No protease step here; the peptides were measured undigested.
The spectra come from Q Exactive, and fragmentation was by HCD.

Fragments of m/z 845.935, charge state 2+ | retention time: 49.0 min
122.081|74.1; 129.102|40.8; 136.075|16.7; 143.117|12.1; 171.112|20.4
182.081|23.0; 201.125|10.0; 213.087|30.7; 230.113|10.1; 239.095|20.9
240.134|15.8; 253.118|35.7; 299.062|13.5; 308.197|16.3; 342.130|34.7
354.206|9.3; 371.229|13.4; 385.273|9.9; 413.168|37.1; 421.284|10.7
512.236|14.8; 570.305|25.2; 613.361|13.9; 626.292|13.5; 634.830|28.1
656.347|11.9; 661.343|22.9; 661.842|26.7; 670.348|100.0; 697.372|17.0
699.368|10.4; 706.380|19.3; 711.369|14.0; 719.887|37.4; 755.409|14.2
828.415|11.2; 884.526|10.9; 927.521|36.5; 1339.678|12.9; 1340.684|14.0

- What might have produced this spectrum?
  KELNKSINPDEAVAY
Assignment confidence: very strong, 99%

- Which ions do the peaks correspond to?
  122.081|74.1 [?]; 129.102|40.8 [?]; 136.075|16.7 [Imm-Y]; 143.117|12.1 [int. AV-28]; 171.112|20.4 [int. AV]
182.081|23.0 [y1]; 201.125|10.0 [int. SI]; 213.087|30.7 [int. PD]; 230.113|10.1 [?]; 239.095|20.9 [?]
240.134|15.8 [b2-18]; 253.118|35.7 [y2]; 299.062|13.5 [?]; 308.197|16.3 [?]; 342.130|34.7 [int. PDE]
354.206|9.3 [b3-17]; 371.229|13.4 [b3]; 385.273|9.9 [?]; 413.168|37.1 [int. PDEA]; 421.284|10.7 [?]
512.236|14.8 [int. PDEAV]; 570.305|25.2 [b10^2]; 613.361|13.9 [b5]; 626.292|13.5 [?]; 634.830|28.1 [b11^2]
656.347|11.9 [?]; 661.343|22.9 [b12-18^2]; 661.842|26.7 [b12-17^2]; 670.348|100.0 [b12^2]; 697.372|17.0 [?]
699.368|10.4 [?]; 706.380|19.3 [?]; 711.369|14.0 [b13-17^2]; 719.887|37.4 [b13^2]; 755.409|14.2 [b14^2]
828.415|11.2 [?]; 884.526|10.9 [?]; 927.521|36.5 [b8]; 1339.678|12.9 [b12]; 1340.684|14.0 [b12 M+1]

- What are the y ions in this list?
  y1 and y2.

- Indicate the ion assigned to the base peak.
  Ion b12^2 is the peak at m/z 670.348: the first 12 residues (KELNKSINPDEA), charge 2+.

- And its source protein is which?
  Heat shock-related 70 kDa protein 2 (HSPA2, P54652), residues 360 to 374 (other genes whose proteins hold it: 2).

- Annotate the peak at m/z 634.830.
  The peak at m/z 634.830 is assigned to b11^2, which represents the first 11 residues (KELNKSINPDE), charge 2+.